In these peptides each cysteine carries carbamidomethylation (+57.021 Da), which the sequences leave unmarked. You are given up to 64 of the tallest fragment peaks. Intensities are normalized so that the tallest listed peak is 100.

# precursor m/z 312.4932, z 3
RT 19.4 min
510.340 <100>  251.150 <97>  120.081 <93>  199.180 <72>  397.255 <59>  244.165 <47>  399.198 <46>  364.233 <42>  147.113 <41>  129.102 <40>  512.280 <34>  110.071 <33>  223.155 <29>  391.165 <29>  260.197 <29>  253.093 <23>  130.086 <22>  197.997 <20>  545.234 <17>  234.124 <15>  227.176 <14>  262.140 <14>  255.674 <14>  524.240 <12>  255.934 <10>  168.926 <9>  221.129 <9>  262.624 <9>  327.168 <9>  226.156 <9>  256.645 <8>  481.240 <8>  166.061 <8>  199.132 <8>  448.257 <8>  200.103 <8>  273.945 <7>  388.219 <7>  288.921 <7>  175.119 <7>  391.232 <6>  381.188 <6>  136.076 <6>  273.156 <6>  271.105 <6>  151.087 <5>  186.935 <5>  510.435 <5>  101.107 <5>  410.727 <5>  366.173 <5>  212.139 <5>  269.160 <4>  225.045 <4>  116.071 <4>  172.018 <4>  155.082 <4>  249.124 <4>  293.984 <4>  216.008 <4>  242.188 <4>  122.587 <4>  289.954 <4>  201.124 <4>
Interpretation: KM(ox)DPGFPK (confident)
PTMs: oxidation on M2 | Error: -0.5 ppm | Explained intensity: 29% | Bond coverage: 5 of 7 | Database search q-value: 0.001 | Stretches of unproven order: K1-D3
Marked peaks:
| m/z | ion |
|---|---|
| 101.107 | a_1 |
| 120.081 | imm(F) |
| 122.587 | y_2^2 |
| 129.102 | y_1-18 |
| 130.086 | y_1-17 |
| 147.113 | y_1 |
| 212.139 | b_2-64 |
| 226.156 | y_2-18 |
| 244.165 | y_2 |
| 273.156 | y_5^2 |
| 327.168 | b_3-64 |
| 391.165 | b_3 |
| 391.232 | y_3 |
| 448.257 | y_4 |
| 481.240 | b_5-64 |
| 545.234 | b_5 |

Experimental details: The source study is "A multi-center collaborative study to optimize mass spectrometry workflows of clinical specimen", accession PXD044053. Species sampled: Homo sapiens. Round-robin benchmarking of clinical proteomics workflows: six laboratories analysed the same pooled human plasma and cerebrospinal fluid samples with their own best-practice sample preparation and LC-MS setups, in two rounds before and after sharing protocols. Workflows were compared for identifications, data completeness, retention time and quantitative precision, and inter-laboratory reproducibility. Proteolysis was carried out with trypsin. Ion dissociation was performed by HCD.